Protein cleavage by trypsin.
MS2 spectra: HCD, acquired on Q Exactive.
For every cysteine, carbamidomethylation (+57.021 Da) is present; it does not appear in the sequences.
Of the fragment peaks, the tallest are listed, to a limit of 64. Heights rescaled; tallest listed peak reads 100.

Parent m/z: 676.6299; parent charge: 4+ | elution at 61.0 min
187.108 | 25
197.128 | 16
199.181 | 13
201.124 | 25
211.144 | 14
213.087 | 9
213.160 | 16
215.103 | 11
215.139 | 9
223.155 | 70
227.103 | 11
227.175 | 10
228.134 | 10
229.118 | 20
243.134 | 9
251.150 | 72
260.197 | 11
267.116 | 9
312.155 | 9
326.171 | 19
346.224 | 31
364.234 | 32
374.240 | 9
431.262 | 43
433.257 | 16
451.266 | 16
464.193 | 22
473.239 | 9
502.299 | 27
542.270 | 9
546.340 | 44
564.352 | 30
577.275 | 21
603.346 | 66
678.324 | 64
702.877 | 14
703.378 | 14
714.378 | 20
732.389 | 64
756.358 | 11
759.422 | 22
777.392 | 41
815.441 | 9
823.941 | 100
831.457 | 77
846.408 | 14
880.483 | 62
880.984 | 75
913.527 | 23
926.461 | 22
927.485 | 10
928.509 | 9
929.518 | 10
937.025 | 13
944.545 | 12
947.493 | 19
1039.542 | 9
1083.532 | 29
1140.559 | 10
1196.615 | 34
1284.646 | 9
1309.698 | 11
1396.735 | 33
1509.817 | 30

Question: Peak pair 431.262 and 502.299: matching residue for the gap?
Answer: Spacing 71.037 -> alanine (A), residue mass 71.037.

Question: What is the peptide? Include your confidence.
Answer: HIISIPELSREELELIVETAGNIK 0.99

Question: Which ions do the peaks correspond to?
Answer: 260.197 -> y2, 374.240 -> y3, 431.262 -> y4, 502.299 -> y5, 603.346 -> y6, 732.389 -> y7, 831.457 -> y8, 944.545 -> y9, 251.150 -> b2, 364.234 -> b3, 451.266 -> b4, 564.352 -> b5, 702.877 -> b12++, 759.422 -> b13++, 823.941 -> b14++, 880.483 -> b15++, 937.025 -> b16++, 815.441 -> b22+++, 714.378 -> y7-H2O, 346.224 -> b3-H2O, 433.257 -> b4-H2O, 546.340 -> b5-H2O, 928.509 -> b16-NH3++, 223.155 -> a2, 199.181 -> II-CO internal, 201.124 -> IS internal, 211.144 -> IP internal, 213.160 -> IV internal, 215.139 -> EL-CO internal, 227.103 -> PE internal, 227.175 -> II internal, 228.134 -> NI internal, 229.118 -> VE internal, 243.134 -> EL internal, 703.378 -> b12++ isotope, 880.984 -> b15++ isotope
Probably mixed in: DVPVEFPEGLGLVTICER [z=3] - 215.103 -> b2, 312.155 -> b3, 464.193 -> y3, 577.275 -> y4, 678.324 -> y5, 777.392 -> y6, 947.493 -> y8, 1083.532 -> b10, 1140.559 -> b11